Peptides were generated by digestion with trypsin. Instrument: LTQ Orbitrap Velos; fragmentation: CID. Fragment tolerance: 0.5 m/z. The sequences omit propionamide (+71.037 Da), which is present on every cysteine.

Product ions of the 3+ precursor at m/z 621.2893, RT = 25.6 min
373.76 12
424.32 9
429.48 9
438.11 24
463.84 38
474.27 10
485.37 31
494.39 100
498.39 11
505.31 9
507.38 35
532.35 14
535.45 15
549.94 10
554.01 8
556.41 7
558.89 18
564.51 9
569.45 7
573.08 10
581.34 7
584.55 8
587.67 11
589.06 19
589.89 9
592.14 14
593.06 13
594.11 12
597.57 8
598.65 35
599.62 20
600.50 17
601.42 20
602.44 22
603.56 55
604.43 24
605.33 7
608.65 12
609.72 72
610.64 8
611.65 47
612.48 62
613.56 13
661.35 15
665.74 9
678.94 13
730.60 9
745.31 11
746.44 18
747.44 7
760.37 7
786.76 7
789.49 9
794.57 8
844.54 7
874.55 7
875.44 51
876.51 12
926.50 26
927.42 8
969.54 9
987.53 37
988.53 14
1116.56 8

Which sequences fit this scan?
M(+15.99)KNDIQEPTQEEIDR (prob. 0.99)

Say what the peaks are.
y4 (532.35); y5 (661.35); y6 (789.49); y8 (987.53); y8(2+) (494.39); y9 (1116.56); y9(2+) (558.89); b4 (505.31); b6 (746.44); b6(2+) (373.76); b7 (875.44); b7(2+) (438.11); b11(2+) (665.74); b12(2+) (730.60); b13(2+) (786.76); b14(2+) (844.54); b10(2+) or b5-NH3 (601.42); b6 13C (747.44); b7 13C (876.51); y8 13C (988.53)

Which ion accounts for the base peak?
The annotation at m/z 494.39 is y8(2+), which stands for the last 8 residues (PTQEEIDR), charge 2+.

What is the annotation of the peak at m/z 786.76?
At m/z 786.76 the ion is b13(2+), which denotes the first 13 residues (MKNDIQEPTQEEI), charge 2+.

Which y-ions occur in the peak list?
y4, y5, y6, y8 and y9.